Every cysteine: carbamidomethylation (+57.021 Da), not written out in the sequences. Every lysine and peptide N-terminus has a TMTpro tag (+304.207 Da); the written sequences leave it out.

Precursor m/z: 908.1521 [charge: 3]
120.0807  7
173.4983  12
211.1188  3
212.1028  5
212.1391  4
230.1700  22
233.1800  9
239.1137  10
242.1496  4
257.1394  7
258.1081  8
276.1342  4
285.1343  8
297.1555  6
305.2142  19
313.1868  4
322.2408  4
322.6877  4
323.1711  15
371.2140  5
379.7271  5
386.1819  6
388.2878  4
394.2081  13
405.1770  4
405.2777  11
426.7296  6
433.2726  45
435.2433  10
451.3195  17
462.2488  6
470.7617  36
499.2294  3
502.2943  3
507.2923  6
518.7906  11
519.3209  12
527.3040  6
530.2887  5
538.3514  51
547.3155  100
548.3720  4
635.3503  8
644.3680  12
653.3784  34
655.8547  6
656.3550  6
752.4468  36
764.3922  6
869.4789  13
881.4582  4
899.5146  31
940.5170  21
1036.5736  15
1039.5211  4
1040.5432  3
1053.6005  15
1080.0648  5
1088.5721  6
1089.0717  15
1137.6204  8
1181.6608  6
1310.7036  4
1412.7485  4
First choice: QNPPQALQEFQTHFVDSK (confident)
Modified residues: only the fixed ones
Molecular formula: C110[13C]14H190N28[15N]4O36
Calculated monoisotopic mass: 2721.4372 Da
Mass error: -1.0 ppm
Backbone bonds with an ion: 15 of 17
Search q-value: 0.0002
Source protein: Acyl-coenzyme A thioesterase THEM4 (Them4, Q566R0)
Position in protein: 72-89
Protein's organism: Rattus norvegicus
Fragment matches: 451.32 y1+, 538.35 y2+, 653.38 y3+, 752.45 y4+, 899.51 y5+, 1036.57 y6+, 518.79 y6++, 1137.62 y7+, 1412.75 y9+, 1088.57 y16++, 433.27 b1+, 547.32 b2+, 644.37 b3+, 869.48 b5+, 940.52 b6+, 1053.60 b7+, 1181.66 b8+, 1310.70 b9+, 1080.06 y16-NH3++, 530.29 b2-NH3+, 405.28 a1+, 519.32 a2+, 211.12 TH-CO internal, 212.10 NP internal, 239.11 TH internal, 242.15 LQ internal, 257.14 HF-CO internal, 258.11 QE internal, 276.13 FQ internal, 285.13 HF internal, 297.16 PQA internal, 313.19 QAL internal, 323.17 PPQ internal, 386.18 THF internal, 394.21 PPQA internal, 405.18 QEF internal, 499.23 HFVD internal, 507.29 PPQAL internal, 635.35 PPQALQ internal, 120.08 imm(F), 305.21 whole tag, 1089.07 y16++ isotope

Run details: Origin (species): Rattus norvegicus. Recorded for this sample: material: whole brain. Protease used: trypsin. Recorded with HCD fragmentation (instrument: Orbitrap Fusion).